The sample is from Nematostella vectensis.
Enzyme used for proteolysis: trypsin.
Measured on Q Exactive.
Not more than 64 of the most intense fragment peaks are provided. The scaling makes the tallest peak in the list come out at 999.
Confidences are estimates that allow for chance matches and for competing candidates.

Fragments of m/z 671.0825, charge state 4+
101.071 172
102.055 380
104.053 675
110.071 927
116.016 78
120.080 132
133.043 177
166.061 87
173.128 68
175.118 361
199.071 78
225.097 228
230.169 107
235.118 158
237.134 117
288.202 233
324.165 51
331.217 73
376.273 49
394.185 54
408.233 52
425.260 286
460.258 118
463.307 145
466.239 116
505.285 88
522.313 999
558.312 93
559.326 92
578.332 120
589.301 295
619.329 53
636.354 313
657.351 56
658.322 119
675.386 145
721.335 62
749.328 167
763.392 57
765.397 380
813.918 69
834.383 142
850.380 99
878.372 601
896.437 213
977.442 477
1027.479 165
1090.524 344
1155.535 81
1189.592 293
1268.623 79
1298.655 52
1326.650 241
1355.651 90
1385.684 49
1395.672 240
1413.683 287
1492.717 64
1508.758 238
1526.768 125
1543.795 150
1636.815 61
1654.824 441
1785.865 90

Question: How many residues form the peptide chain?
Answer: 20 residues in total.

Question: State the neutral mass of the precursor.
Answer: M = (m/z − 1.00728) × 4 = 2680.301 Da.

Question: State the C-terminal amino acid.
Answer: R (arginine).

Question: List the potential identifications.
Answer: [+229.1629]-TEEC[+57.0215]EVLVHSLQMMENPHLR, very high, 99%

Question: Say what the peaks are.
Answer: y1 = 175.118, y2 = 288.202, y3 = 425.260, y4 = 522.313, y5 = 636.354, y6 = 765.397, y7 = 896.437, y8 = 1027.479, y9 = 1155.535, y10 = 1268.623, y11 = 1355.651, y12 = 1492.717, b1 = 331.217, b2 = 460.258, b3 = 589.301, b4 = 749.328, b5 = 878.372, b6 = 977.442, b7 = 1090.524, b8 = 1189.592, b9 = 1326.650, b10 = 1413.683, b11 = 1526.768, b12 = 1654.824, b13 = 1785.865, y3-NH3 = 408.233, y4-NH3 = 505.285, y5-NH3 = 619.329, b10-H2O = 1395.672, b11-H2O = 1508.758, b12-H2O = 1636.815, a4 = 721.335, a5 = 850.380, a9 = 1298.655, a10 = 1385.684, internal HS = 225.097, internal PH = 235.118, internal VH = 237.134, internal VHS = 324.165, internal HSLQ = 466.239, immonium Q = 101.071, immonium E = 102.055, immonium M = 104.053, immonium H = 110.071, immonium C(cam) = 133.043, cleaved tag = 230.169

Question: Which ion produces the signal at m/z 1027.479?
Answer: The peak at m/z 1027.479 is the ion y8, which here means the last 8 residues (MMENPHLR), charge 1+.